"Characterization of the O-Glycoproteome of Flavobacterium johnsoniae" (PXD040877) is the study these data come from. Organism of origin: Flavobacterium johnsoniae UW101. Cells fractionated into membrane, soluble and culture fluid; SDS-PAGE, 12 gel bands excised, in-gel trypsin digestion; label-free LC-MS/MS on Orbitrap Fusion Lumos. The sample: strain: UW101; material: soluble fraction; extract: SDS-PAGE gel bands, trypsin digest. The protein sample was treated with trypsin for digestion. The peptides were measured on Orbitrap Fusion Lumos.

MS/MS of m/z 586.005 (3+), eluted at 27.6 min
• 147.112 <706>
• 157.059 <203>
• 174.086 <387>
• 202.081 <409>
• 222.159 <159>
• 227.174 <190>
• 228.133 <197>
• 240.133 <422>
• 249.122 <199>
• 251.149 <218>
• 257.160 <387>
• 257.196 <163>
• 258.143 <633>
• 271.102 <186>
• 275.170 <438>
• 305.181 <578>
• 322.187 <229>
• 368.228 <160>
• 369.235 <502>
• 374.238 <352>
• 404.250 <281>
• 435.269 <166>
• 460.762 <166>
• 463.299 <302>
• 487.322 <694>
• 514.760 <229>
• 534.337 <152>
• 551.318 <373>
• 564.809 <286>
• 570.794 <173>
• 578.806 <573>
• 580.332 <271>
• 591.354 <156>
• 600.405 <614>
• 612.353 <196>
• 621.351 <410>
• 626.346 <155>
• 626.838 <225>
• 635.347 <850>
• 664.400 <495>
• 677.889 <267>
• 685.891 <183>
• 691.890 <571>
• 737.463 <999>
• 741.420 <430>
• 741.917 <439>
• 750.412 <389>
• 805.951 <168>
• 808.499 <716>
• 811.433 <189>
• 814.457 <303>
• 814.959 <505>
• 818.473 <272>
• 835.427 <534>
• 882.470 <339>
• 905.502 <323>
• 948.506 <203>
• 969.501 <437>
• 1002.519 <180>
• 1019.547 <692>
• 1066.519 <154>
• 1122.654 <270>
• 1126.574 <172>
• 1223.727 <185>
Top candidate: KKEFTSNLAHLLVQK (prob. 0.99)
PTMs: none
Formula: C80H134N22O22
Share of listed intensity explained: 67%
Cleavages seen: 13 of 14
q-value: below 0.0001
Protein match: branched-chain-amino-acid transaminase (Fjoh_0141, A5FNP0)
Location: 256-270
Organism: Flavobacterium johnsoniae
Measured neutral mass: 1754.993 Da
Annotation:
* 147.11 = y1
* 275.17 = y2
* 374.24 = y3
* 487.32 = y4
* 600.41 = y5
* 737.46 = y6
* 369.24 = y6²⁺
* 808.50 = y7
* 1122.65 = y10
* 612.35 = y11²⁺
* 685.89 = y12²⁺
* 750.41 = y13²⁺
* 814.46 = y14²⁺
* 257.20 = b2
* 835.43 = b7
* 948.51 = b8
* 1019.55 = b9
* 578.81 = b10²⁺
* 635.35 = b11²⁺
* 691.89 = b12²⁺
* 741.42 = b13²⁺
* 257.16 = y2-H2O
* 258.14 = y2-NH3
* 805.95 = y14-NH3²⁺
* 368.23 = b3-H2O
* 1002.52 = b9-NH3
* 626.35 = b11-H2O²⁺
* 626.84 = b11-NH3²⁺
* 580.33 = precursor-NH3³⁺
* 227.17 = internal LL
* 228.13 = internal NL
* 249.12 = internal FT
* 251.15 = internal HL
* 322.19 = internal LAH
* 435.27 = internal LAHL
* 463.30 = internal HLLV
* 741.92 = b13²⁺ isotope
* 814.96 = y14²⁺ isotope
Looks chimeric with: NSSAM(+15.99)LFVSAK (2+, m/z 585.79): b2 202.08, y3 305.18, y4 404.25, y5 551.32, y6 664.40, y7 811.43, y8 882.47, y9 969.50